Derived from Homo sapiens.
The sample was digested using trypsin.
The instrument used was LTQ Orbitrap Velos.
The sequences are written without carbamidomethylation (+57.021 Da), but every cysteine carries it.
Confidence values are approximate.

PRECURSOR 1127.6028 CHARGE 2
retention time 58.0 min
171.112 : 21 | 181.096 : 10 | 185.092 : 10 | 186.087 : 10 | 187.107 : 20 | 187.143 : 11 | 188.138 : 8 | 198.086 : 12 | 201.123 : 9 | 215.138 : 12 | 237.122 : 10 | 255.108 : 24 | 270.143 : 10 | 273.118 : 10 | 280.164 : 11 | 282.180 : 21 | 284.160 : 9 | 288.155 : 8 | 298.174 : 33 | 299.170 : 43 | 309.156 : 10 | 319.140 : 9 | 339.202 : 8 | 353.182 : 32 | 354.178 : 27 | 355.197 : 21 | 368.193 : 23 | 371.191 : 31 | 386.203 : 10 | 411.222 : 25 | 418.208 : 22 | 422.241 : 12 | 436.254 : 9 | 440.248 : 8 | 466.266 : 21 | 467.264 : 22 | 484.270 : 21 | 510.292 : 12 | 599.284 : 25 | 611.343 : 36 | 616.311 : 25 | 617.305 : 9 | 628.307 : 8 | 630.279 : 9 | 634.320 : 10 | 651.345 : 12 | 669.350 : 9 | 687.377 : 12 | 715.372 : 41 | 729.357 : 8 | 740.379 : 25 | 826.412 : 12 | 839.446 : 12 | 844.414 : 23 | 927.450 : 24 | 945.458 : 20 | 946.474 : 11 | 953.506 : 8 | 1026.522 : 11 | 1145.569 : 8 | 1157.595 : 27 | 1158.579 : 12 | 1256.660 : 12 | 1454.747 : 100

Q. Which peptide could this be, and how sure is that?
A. LGQSVTTIPTVGFNVETVTYK 0.99

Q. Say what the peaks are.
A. 171.112 (b2), 255.108 (internal GQS-H2O), 270.143 (internal SVT-H2O), 273.118 (internal GQS), 280.164 (internal PTV-H2O), 288.155 (internal SVT), 298.174 (internal PTV), 299.170 (b3), 319.140 (internal GFN), 355.197 (internal PTVG), 368.193 (b4-H2O), 386.203 (b4), 411.222 (y3), 418.208 (internal VGFN), 467.264 (b5-H2O), 510.292 (y4), 611.343 (y5), 616.311 (internal PTVGFN), 669.350 (b7-H2O), 687.377 (b7), 740.379 (y6), 839.446 (y7), 953.506 (y8), 1157.595 (y10), 1256.660 (y11), 1454.747 (y13)

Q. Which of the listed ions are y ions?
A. y3, y4, y5, y6, y7, y8, y10, y11 and y13.

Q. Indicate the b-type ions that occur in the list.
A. b2, b3, b4 and b7.

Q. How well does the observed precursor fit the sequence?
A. Using the theoretical m/z of 1127.6019, one obtains an error of +0.8 ppm.